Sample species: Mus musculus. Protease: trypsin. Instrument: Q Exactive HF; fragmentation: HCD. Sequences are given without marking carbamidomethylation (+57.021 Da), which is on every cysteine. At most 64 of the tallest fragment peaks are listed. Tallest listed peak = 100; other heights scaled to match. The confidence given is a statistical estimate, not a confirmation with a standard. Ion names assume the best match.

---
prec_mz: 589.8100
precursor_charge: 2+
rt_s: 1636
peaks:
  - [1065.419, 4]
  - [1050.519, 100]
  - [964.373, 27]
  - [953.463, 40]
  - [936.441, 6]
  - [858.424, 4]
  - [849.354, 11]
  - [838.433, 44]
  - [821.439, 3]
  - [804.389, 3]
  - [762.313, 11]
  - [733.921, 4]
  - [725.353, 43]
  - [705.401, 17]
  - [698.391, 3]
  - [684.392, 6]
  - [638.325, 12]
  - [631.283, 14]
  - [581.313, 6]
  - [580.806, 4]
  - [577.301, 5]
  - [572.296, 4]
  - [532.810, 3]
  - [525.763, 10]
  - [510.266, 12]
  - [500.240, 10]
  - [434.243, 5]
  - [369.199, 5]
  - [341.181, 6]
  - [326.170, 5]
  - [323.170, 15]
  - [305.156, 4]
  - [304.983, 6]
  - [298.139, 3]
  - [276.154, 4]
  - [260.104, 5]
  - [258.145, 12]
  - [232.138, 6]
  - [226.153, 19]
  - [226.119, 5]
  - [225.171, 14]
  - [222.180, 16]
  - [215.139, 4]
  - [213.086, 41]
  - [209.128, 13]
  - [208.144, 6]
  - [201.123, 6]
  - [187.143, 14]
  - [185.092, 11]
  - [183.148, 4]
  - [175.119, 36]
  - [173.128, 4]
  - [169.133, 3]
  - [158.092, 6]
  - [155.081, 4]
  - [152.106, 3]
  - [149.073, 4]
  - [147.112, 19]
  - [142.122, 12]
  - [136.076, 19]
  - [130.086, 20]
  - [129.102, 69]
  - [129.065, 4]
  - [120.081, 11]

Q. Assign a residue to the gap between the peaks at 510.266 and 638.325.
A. The residue mass of glutamine (Q) is 128.059, which matches the gap of 128.059.

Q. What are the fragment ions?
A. y1 +R 175.119; y4 +TSF 510.266; y5 +Q 638.325; y6 +S 725.353; y7 +I 838.433; y8 +D 953.463; y9 +P 1050.519; y9(2+) 525.763; b2 +KP 226.153; b3 +D 341.181; y1-17 158.092; y2-17 305.156; y8-17 936.441; b2-18 208.144; b2-17 209.128; b3-18 323.170; parent-18(2+) 580.806; internal IS-28 173.128; internal PD-28 185.092; internal IS 201.123; internal PD 213.086; internal PDI 326.170; imm. F 120.081

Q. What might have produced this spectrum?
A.
1) KPDISQTSFR (99%)

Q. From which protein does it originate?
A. RING-type E3 ubiquitin-protein ligase PPIL2 (Ppil2, Q9D787), residues 26 to 35.

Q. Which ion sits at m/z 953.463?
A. m/z 953.463 is identified as y8, representing the last 8 residues (DISQTSFR), charge 1+.

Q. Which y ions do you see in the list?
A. y1, y4, y5, y6, y7, y8 and y9.